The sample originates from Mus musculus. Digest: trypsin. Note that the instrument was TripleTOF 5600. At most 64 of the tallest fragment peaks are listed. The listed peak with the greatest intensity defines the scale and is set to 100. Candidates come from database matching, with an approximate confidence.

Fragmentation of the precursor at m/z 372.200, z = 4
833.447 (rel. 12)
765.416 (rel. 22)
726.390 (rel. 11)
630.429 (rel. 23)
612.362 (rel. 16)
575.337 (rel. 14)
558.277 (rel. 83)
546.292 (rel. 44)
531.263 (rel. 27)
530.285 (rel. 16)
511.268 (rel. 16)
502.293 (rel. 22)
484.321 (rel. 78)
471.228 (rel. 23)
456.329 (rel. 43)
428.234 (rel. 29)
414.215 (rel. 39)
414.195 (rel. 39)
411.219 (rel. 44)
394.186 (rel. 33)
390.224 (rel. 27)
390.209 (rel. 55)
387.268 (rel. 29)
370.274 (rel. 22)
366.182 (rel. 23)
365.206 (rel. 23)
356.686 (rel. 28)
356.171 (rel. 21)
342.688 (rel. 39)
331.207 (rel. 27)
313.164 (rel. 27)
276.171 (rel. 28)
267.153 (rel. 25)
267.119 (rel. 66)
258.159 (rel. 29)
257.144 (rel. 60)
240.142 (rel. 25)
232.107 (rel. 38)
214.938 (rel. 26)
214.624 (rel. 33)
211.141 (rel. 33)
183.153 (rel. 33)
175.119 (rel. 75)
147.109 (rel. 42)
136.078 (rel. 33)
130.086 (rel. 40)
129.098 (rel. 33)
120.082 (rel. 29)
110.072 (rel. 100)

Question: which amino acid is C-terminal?
Arginine [R].

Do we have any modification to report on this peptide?
No reportable modification.

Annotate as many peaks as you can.
175.119 (y1) | 276.171 (y2) | 390.209 (y3) | 546.292 (y5) | 428.234 (b3) | 214.624 (b3++) | 356.686 (b5++) | 414.195 (b6++) | 258.159 (y2-H2O) | 558.277 (b4-NH3) | 110.072 (immonium H) | 120.082 (immonium F)

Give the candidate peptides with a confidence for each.
1. RRDFHDLGVNTR, probability 99%

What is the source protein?
Piwi-like protein 1 (Piwil1, Q9JMB7), residues 84 to 95.

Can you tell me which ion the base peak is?
Peak m/z 110.072 -> immonium H: the immonium ion of histidine.

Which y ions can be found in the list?
y1, y2, y3 and y5.